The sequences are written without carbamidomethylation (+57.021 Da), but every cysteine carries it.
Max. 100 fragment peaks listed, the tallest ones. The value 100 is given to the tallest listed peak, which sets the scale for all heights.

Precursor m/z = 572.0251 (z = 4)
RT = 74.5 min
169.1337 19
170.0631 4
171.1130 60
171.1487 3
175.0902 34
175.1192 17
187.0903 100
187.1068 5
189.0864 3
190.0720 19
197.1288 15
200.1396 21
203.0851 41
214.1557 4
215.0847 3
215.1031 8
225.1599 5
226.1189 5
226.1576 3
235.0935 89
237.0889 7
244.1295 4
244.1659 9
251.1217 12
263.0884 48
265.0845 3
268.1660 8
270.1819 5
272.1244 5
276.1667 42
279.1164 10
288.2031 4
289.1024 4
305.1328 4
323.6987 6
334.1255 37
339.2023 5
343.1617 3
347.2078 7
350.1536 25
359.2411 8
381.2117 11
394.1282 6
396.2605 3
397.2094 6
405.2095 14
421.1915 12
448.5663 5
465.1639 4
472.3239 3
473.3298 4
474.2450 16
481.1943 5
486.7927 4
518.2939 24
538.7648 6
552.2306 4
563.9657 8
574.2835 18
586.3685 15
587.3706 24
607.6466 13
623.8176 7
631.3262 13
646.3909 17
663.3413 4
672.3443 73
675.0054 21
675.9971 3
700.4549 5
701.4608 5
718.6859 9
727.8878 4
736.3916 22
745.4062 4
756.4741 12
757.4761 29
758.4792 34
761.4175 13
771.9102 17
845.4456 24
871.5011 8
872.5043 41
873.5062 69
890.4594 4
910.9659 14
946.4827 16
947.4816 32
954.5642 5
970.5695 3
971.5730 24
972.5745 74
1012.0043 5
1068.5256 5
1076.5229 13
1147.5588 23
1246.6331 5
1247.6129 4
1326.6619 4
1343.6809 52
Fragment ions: 175.12 [y1]; 276.17 [y2]; 405.21 [y3]; 518.29 [y4]; 646.39 [y5]; 323.70 [y5^2]; 761.42 [y6]; 381.21 [y6^2]; 890.46 [y7]; 947.48 [y8]; 474.25 [y8^2]; 1076.52 [y9]; 538.76 [y9^2]; 1147.56 [y10]; 574.28 [y10^2]; 1246.63 [y11]; 623.82 [y11^2]; 1343.68 [y12]; 672.34 [y12^2]; 448.57 [y12^3]; 736.39 [y13^2]; 771.91 [y14^2]; 845.45 [y15^2]; 563.97 [y15^3]; 910.97 [y16^2]; 607.65 [y16^3]; 946.48 [y17^2]; 631.33 [y17^3]; 1012.00 [y18^2]; 675.01 [y18^3]; 718.69 [y19^3]; 263.09 [b2]; 394.13 [b3]; 465.16 [b4]; 1326.66 [y12-17]; 663.34 [y12-18^2]; 1068.53 [y19-18^2]; 235.09 [a2]; 169.13 [PV-28 internal]; 171.11 [VA internal]; 175.09 [MA-28 internal]; 197.13 [PV internal]; 200.14 [AK internal]; 203.09 [MA internal]; 226.16 [KP internal]; 244.13 [DK internal]; 251.12 [MF-28 internal]; 268.17 [PVA internal]; 279.12 [MF internal]; 334.13 [MMA internal]; 347.21 [FAK internal]; 350.15 [AMF internal]; 396.26 [AKPV internal]; 397.21 [PVAE internal]; 421.19 [AMFA internal]; 481.19 [MAMF internal]
Top candidate: MMMAMFAKPVAEGEDKLETR
Reliability: 99%
Molecular formula: C97H161N25O30S4; Precursor mass error: -0.5 ppm; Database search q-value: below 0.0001; Protein match: DUF2125 domain-containing protein (Pden_2686, A1B5H9); Species: Paracoccus denitrificans; Precursor neutral mass: 2284.071 Da; Order taken from the database: none

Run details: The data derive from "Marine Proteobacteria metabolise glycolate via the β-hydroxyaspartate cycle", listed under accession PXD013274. The sample analysed here came from Paracoccus denitrificans PD1222. Sample details: strain: PD1222; material: cells; time: mid-exponential phase; extract: SDS lysate, tryptic peptides (SP3). Protease used: trypsin. MS instrument: Q Exactive.